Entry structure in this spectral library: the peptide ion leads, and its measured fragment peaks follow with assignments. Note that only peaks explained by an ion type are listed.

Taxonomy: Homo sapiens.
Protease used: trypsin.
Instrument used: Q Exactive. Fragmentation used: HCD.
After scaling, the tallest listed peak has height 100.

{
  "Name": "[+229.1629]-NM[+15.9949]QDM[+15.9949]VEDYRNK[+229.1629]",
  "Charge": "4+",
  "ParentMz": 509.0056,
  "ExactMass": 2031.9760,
  "mz": [405.245, 230.170, 527.279, 576.815, 427.250, 344.213, 618.334, 490.319, 376.277, 462.758, 136.076, 315.200, 316.218, 518.275, 629.393, 670.334, 320.172, 435.197, 650.332],
  "intensity": [100, 34, 16, 15, 14, 12, 12, 11, 11, 9, 6, 5, 5, 5, 4, 4, 2, 2, 2],
  "ion": ["y4²⁺", "cleaved tag", "y6²⁺", "y7²⁺", "b2-CH4SO", "b1", "y8-CH4SO²⁺", "y2", "y1", "y5²⁺", "immonium Y", "y3-NH3²⁺", "a1", "y6-H2O²⁺", "y3-NH3", "b4-CH4SO", "int. YR", "int. DYR", "y8²⁺"]
}
ID confidence: 0.90

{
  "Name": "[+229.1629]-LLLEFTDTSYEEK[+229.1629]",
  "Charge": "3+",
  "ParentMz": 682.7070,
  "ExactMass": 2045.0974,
  "mz": [698.466, 376.276, 505.319, 634.361, 569.423, 456.339, 230.170, 120.081, 136.076, 845.534, 797.425, 343.254, 1061.609, 223.108, 884.454, 616.350, 670.469, 217.082, 487.308, 315.260, 231.113, 946.580, 1231.678, 171.076, 265.119, 817.540, 428.344, 985.508, 199.072, 541.429, 249.123, 189.087, 293.114, 1100.537, 251.103, 1144.641, 227.176, 221.128, 1043.604],
  "intensity": [100, 54, 52, 46, 41, 41, 36, 35, 33, 30, 24, 23, 20, 13, 12, 11, 9, 9, 8, 8, 8, 7, 7, 7, 6, 6, 5, 4, 4, 4, 4, 4, 3, 3, 3, 2, 2, 1, 1],
  "ion": ["b4", "y1", "y2", "y3", "b3", "b2", "cleaved tag", "immonium F", "immonium Y", "b5", "y4", "b1", "b7", "int. SY-CO", "y5", "y3-H2O", "a4", "int. TD", "y2-H2O", "a1", "int. FT-H2O", "b6", "b9-H2O", "int. TS-H2O", "int. YE-CO", "a5", "a2", "y6", "int. TD-H2O", "a3", "int. FT", "int. TS", "int. YE", "y7", "int. SY", "b8-H2O", "int. LL", "int. FT-CO", "b7-H2O"]
}
ID confidence: 0.99

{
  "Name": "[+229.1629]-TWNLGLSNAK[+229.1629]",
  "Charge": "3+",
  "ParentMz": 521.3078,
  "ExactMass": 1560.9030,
  "mz": [631.338, 801.445, 376.276, 230.170, 447.312, 648.388, 561.356, 331.218, 517.297, 744.424, 544.329, 603.345, 716.428, 202.082, 489.301, 143.118, 784.416, 761.470, 914.531, 303.223, 886.532, 773.448, 171.113, 818.493, 258.145, 201.124, 159.092],
  "intensity": [100, 76, 59, 48, 43, 37, 26, 24, 20, 18, 18, 16, 11, 7, 6, 6, 6, 5, 4, 4, 4, 3, 3, 3, 2, 2, 2],
  "ion": ["b3", "b5", "y1", "cleaved tag", "y2", "y4", "y3", "b1", "b2", "b4", "y3-NH3", "a3", "a4", "int. SN", "a2", "int. LG-CO", "b5-NH3", "y5", "b6", "a1", "a6", "a5", "int. LG", "y6", "int. GLS", "int. LS", "immonium W"]
}
ID confidence: 0.99

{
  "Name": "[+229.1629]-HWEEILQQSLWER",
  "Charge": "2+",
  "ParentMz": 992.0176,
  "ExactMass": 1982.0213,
  "mz": [230.170, 1616.809, 367.229, 811.393, 175.119, 339.234, 1430.722, 1301.684, 1172.639, 1037.561, 924.474, 1059.552, 682.352, 553.307, 159.092, 1808.894, 946.469, 287.135, 525.311, 818.418, 473.211],
  "intensity": [100, 35, 33, 27, 26, 22, 17, 14, 12, 12, 11, 10, 5, 5, 4, 4, 3, 3, 3, 3, 3],
  "ion": ["cleaved tag", "y12", "b1", "b4", "y1", "a1", "y11", "y10", "y9", "b6", "b5", "y8", "b3", "b2", "immonium W", "b12", "y7", "y2-NH3", "a2", "y6", "y3-NH3"]
}
ID confidence: 0.99

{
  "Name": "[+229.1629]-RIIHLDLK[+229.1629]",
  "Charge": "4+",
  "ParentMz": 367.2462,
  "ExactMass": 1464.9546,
  "mz": [375.253, 376.276, 230.170, 489.360, 489.308, 595.414, 326.542, 604.386, 306.723, 612.439, 482.329, 193.639, 201.123, 250.504, 386.271, 431.794, 250.181, 499.354, 586.379, 584.448, 359.250, 749.499, 732.472, 229.118],
  "intensity": [100, 91, 41, 41, 36, 22, 20, 19, 16, 15, 13, 11, 9, 9, 8, 8, 7, 3, 2, 2, 2, 2, 2, 2],
  "ion": ["b4²⁺", "y1", "cleaved tag", "y2", "b6²⁺", "b3-NH3", "b6³⁺", "y3", "b3²⁺", "b3", "b2-NH3", "b1²⁺", "int. LD-CO", "b4³⁺", "b1", "b5²⁺", "b2²⁺", "b2", "y3-H2O", "a3", "y1-NH3", "b4", "b4-NH3", "int. LD"]
}
ID confidence: 0.99

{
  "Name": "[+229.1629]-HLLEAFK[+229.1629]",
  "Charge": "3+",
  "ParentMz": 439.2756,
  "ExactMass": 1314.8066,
  "mz": [367.229, 480.313, 376.275, 230.170, 523.344, 594.380, 120.081, 339.234, 723.424, 593.397, 722.436, 184.119, 240.660, 452.322, 705.412, 361.723, 297.202, 215.139, 262.175, 243.134],
  "intensity": [100, 65, 60, 51, 32, 23, 23, 15, 13, 11, 7, 7, 6, 6, 6, 5, 3, 3, 2, 2],
  "ion": ["b1", "b2", "y1", "cleaved tag", "y2", "y3", "immonium F", "a1", "y4", "b3", "b4", "b1²⁺", "b2²⁺", "a2", "y4-H2O", "b4²⁺", "b3²⁺", "int. LE-CO", "y2²⁺", "int. LE"]
}
ID confidence: 0.99